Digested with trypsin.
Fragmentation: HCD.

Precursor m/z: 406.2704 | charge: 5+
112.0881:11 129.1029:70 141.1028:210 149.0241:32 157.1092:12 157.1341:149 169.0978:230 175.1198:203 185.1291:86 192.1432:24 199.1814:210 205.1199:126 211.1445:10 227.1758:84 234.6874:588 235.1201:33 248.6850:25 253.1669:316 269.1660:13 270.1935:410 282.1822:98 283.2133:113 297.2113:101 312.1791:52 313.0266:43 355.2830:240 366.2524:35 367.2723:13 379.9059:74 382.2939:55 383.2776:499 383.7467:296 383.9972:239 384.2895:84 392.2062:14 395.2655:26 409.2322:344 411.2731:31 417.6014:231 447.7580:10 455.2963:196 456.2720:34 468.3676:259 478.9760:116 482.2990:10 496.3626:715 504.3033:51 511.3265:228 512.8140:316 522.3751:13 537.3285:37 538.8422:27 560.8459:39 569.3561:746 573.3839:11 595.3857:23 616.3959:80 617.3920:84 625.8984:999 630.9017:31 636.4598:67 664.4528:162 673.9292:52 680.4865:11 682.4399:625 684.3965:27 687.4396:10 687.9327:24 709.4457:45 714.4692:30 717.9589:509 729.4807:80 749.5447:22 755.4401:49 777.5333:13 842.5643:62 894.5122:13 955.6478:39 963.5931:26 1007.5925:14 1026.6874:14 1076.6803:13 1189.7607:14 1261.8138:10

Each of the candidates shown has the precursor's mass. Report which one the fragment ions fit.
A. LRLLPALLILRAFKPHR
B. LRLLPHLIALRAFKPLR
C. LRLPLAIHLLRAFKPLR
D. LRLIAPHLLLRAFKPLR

LRLLPALLILRAFKPHR, labeled A.

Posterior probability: 99%
Ion assignments: immonium R-NH3 112.0881, int(PA-CO) 141.1028, y1-H2O+ 157.1092, int(AL-CO) 157.1341, int(PA) 169.0978, y1+ 175.1198, int(AL) 185.1291, b3++ 192.1432, int(LL-CO) 199.1814, y3++ 205.1199, int(LP) 211.1445, int(LL) 227.1758, int(PH) 235.1201, b4++ 248.6850, b2-NH3+ 253.1669, y4++ 269.1660, b2+ 270.1935, int(LPA) 282.1822, b5++ 297.2113, y2+ 312.1791, a3+ 355.2830, b3-NH3+ 366.2524, y9+++ 379.9059, b3+ 383.2776, y3-NH3+ 392.2062, int(LLPA) 395.2655, y3+ 409.2322, y10+++ 417.6014, y7-NH3++ 447.7580, y11+++ 455.2963, y7++ 456.2720, a4+ 468.3676, y12+++ 478.9760, b4+ 496.3626, y8-NH3++ 504.3033, y13+++ 511.3265, y8++ 512.8140, y4+ 537.3285, y9-NH3++ 560.8459, y9++ 569.3561, y10++ 625.8984, a6+ 636.4598, b6+ 664.4528, y11-NH3++ 673.9292, y11++ 682.4399, y5+ 684.3965, y12-NH3++ 709.4457, y12++ 717.9589, a7+ 749.5447, y6+ 755.4401, b7+ 777.5333, y7-NH3+ 894.5122, y8-NH3+ 1007.5925